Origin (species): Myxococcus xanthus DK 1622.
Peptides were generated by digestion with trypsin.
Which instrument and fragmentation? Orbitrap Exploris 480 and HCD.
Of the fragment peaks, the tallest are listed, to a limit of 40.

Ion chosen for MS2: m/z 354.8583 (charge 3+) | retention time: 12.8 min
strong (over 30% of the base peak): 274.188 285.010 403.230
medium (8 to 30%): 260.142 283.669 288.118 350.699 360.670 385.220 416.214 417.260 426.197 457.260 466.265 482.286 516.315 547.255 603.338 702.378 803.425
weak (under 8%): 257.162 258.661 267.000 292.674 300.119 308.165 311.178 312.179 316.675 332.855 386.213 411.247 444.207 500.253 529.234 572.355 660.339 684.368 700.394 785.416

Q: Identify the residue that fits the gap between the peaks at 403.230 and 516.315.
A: For a gap of 113.085, the match is leucine or isoleucine (L/I), with residue mass 113.084.

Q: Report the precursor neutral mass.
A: 1061.553 Da, i.e. (m/z − 1.00728) × 3.

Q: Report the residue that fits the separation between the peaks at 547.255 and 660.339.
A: The residue matching the gap of 113.084 is leucine or isoleucine (L/I), residue mass 113.084.

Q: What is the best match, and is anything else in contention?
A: MKTGEIEVR (high)

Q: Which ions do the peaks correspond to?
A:
  257.162 y2-17
  258.661 y4^2+
  260.142 b2
  274.188 y2
  288.118 int TGE
  311.178 y8^3+
  385.220 y3-18
  403.230 y3
  416.214 int KTGE
  457.260 y8-18^2+
  466.265 y8^2+
  516.315 y4
  547.255 b5
  660.339 b6
  684.368 y6-18
  702.378 y6
  785.416 y7-18
  803.425 y7